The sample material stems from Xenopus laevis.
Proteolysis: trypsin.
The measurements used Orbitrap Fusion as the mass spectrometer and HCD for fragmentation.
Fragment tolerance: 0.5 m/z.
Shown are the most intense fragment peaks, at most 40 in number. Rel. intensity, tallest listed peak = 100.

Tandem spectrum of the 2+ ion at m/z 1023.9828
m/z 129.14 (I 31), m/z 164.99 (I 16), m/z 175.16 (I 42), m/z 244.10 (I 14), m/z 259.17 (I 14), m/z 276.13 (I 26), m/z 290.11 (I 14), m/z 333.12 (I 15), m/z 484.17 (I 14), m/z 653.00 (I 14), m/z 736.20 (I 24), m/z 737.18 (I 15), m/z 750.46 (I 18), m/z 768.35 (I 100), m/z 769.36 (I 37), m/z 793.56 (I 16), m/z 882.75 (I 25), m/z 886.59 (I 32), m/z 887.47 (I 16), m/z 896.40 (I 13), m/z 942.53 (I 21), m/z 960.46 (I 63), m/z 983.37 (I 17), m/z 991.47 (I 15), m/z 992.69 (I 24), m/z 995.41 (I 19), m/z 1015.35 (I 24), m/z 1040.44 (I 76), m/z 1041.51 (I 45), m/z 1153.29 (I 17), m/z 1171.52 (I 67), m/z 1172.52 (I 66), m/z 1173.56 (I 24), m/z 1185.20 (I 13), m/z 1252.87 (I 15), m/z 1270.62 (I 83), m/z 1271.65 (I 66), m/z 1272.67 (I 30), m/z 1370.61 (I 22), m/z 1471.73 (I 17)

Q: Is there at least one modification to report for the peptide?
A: No, none.

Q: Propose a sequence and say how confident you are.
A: FQGEDTVVMGSKPYAFDR [confident, 99%]

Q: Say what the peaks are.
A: 175.16 is y1, 259.17 is b2-NH3, 276.13 is b2, 290.11 is y2, 333.12 is b3, 736.20 is y13++, 768.35 is y6, 769.36 is y6 13C, 793.56 is y14++, 886.59 is y16++, 896.40 is y7, 983.37 is y8, 1040.44 is y9, 1041.51 is y9 13C, 1171.52 is y10, 1270.62 is y11, 1271.65 is y11 13C